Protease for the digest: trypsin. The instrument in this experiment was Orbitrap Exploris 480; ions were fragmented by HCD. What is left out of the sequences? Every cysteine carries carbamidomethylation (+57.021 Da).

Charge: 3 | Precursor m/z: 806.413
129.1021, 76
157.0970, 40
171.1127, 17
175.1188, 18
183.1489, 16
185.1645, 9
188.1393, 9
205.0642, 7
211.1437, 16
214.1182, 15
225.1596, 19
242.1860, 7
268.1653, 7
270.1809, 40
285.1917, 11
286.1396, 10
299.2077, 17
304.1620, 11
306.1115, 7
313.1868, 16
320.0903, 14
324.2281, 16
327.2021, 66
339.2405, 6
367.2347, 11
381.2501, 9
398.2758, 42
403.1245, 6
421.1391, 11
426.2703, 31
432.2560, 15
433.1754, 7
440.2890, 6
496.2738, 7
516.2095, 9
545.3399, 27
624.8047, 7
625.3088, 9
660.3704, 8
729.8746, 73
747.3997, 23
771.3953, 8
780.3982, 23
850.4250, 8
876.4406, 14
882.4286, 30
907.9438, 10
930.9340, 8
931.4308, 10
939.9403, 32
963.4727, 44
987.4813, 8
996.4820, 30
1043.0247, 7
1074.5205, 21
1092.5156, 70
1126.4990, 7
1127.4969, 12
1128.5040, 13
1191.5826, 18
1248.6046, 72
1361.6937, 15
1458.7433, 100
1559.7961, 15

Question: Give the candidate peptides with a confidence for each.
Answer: GVLGVIDGM[Oxidation]TPLGVESESDIKER (0.99)

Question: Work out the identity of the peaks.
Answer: 175.1188 (y1); 304.1620 (y2); 432.2560 (y3); 545.3399 (y4); 660.3704 (y5); 747.3997 (y6); 876.4406 (y7); 963.4727 (y8); 1092.5156 (y9); 1191.5826 (y10); 1248.6046 (y11); 624.8047 (y11²⁺); 1361.6937 (y12); 1458.7433 (y13); 729.8746 (y13²⁺); 1559.7961 (y14); 780.3982 (y14²⁺); 882.4286 (y16²⁺); 939.9403 (y17²⁺); 996.4820 (y18²⁺); 1074.5205 (y20²⁺); 157.0970 (b2); 270.1809 (b3); 327.2021 (b4); 426.2703 (b5); 771.3953 (y14-H2O²⁺); 850.4250 (y16-CH4SO²⁺); 907.9438 (y17-CH4SO²⁺); 930.9340 (y17-H2O²⁺); 931.4308 (y17-NH3²⁺); 987.4813 (y18-H2O²⁺); 129.1021 (a2); 242.1860 (a3); 299.2077 (a4); 398.2758 (a5); 171.1127 (int. LG); 183.1489 (int. PL-CO); 205.0642 (int. GM[Oxidation]); 211.1437 (int. PL); 268.1653 (int. PLG); 286.1396 (int. IDG); 306.1115 (int. GM[Oxidation]T); 320.0903 (int. DGM[Oxidation]); 367.2347 (int. PLGV); 421.1391 (int. DGM[Oxidation]T); 433.1754 (int. IDGM[Oxidation]); 496.2738 (int. PLGVE); 625.3088 (y11²⁺ 13C)